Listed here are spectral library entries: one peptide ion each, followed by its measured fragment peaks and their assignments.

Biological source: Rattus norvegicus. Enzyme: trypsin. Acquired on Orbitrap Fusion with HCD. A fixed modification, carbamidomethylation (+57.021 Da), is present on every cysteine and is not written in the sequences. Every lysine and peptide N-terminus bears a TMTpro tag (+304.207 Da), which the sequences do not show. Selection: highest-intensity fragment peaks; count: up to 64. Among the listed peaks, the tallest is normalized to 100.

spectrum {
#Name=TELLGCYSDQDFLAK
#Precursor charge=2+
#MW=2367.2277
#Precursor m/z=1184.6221
120.081 → 3 "imm F"
136.076 → 6 "imm Y"
138.055 → 8
164.584 → 3
168.066 → 3
178.166 → 3
218.060 → 3 "internal GC"
230.170 → 29
232.177 → 11
235.108 → 4
244.093 → 5 "internal DQ"
301.570 → 4
305.214 → 24 "tag ion"
323.225 → 3
331.143 → 3 "internal LGC"
359.119 → 3 "internal DQD"
362.236 → 9
378.267 → 7 "a1"
388.251 → 6
388.288 → 11
391.161 → 3 "internal QDF"
406.262 → 39 "b1"
418.298 → 5
434.294 → 3 "y1-NH3"
446.151 → 3 "internal SDQD"
450.318 → 5
451.320 → 79 "y1"
491.278 → 6
507.310 → 15 "a2"
517.294 → 11 "b2-H2O"
522.357 → 65 "y2"
534.301 → 4
535.305 → 100 "b2"
609.215 → 4
620.394 → 24 "a3"
630.377 → 3 "b3-H2O"
635.441 → 25 "y3"
648.389 → 88 "b3"
718.865 → 3
721.727 → 4
721.763 → 5
733.478 → 11 "a4"
743.463 → 3 "b4-H2O"
761.473 → 47 "b4"
782.509 → 25 "y4"
818.494 → 20 "b5"
835.521 → 3
887.515 → 8
897.534 → 6 "y5"
950.530 → 10 "a6"
978.526 → 18 "b6"
1008.569 → 8 "y6-NH3"
1025.593 → 9 "y6"
1050.576 → 3
1113.591 → 6 "a7"
1140.623 → 4 "y7"
1141.587 → 6 "b7"
1227.651 → 5 "y8"
1343.645 → 15 "b9"
1390.716 → 3 "y9"
1586.732 → 11 "b11"
1608.767 → 4
1734.800 → 3
2291.647 → 3
}
P(correct): 99%

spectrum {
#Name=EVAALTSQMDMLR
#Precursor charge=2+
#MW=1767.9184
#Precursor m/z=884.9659
120.081 → 13
136.076 → 4
158.092 → 10 "y1-NH3"
171.113 → 4 "internal VA"
175.119 → 50 "y1"
216.098 → 5 "internal SQ"
217.137 → 7
229.101 → 5
230.114 → 8
230.170 → 14
233.180 → 6
235.119 → 8
247.075 → 6 "internal MD"
263.102 → 6
271.176 → 8 "y2-NH3"
288.203 → 7 "y2"
305.214 → 13 "tag ion"
384.207 → 5
392.246 → 19
402.217 → 6 "y3-NH3"
406.262 → 24 "a1"
410.240 → 5
419.243 → 100 "y3"
434.257 → 68 "b1"
451.320 → 7
453.246 → 6
470.272 → 8
505.330 → 10 "a2"
517.244 → 5 "y4-NH3"
533.325 → 24 "b2"
534.270 → 9 "y4"
534.321 → 9
546.321 → 5
589.364 → 5
604.362 → 38 "b3"
617.358 → 15
665.312 → 6 "y5"
668.373 → 5
675.400 → 45 "b4"
788.483 → 20 "b5"
793.371 → 4 "y6"
866.472 → 9
879.453 → 10
880.400 → 10 "y7"
889.531 → 7 "b6"
963.514 → 5
964.518 → 6
981.450 → 9 "y8"
1094.533 → 9 "y9"
1165.572 → 11 "y10"
1236.607 → 15 "y11"
1335.675 → 20 "y12"
1350.688 → 4 "b10"
1539.758 → 5
1590.771 → 5
1591.768 → 10
1594.781 → 7
1595.785 → 9
1596.784 → 10
1607.788 → 24
1608.789 → 38
1611.798 → 15
1612.800 → 28
1613.805 → 41
}
P(correct): 99%

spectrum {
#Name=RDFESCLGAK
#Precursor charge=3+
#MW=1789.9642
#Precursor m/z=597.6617
120.081 → 13 "imm F"
147.113 → 8
175.119 → 10
212.501 → 48
222.157 → 12
230.170 → 50
232.177 → 10
233.180 → 11
235.119 → 9
252.683 → 8
288.674 → 16 "b2++"
290.184 → 9
293.194 → 15
294.693 → 10
297.201 → 8
305.214 → 40 "tag ion"
323.225 → 51
376.251 → 9
376.287 → 11
388.287 → 14
404.283 → 25
412.733 → 10
419.294 → 8
434.257 → 12
447.289 → 10
451.320 → 100 "y1"
456.249 → 8
504.757 → 15
517.367 → 10
522.357 → 21 "y2"
536.264 → 29
546.356 → 18
550.262 → 21 "b6++"
559.316 → 26 "b2-NH3"
564.404 → 10
576.342 → 17 "b2"
579.378 → 58 "y3"
592.806 → 11
635.314 → 22 "b8++"
645.426 → 9
692.462 → 20 "y4"
706.382 → 14 "b3-NH3"
744.388 → 9
761.527 → 13
815.921 → 10
816.924 → 17
817.428 → 22
824.458 → 9 "a4"
835.425 → 14 "b4-NH3"
852.453 → 10 "b4"
1008.507 → 13
1071.520 → 11
1184.605 → 15
1269.622 → 8 "b8"
1312.664 → 15 "y9-H2O"
1459.696 → 15
1464.711 → 8
1469.701 → 9
1470.701 → 10
1474.716 → 14
1475.723 → 17
1476.722 → 30
1480.731 → 20
1482.735 → 12
}
P(correct): 99%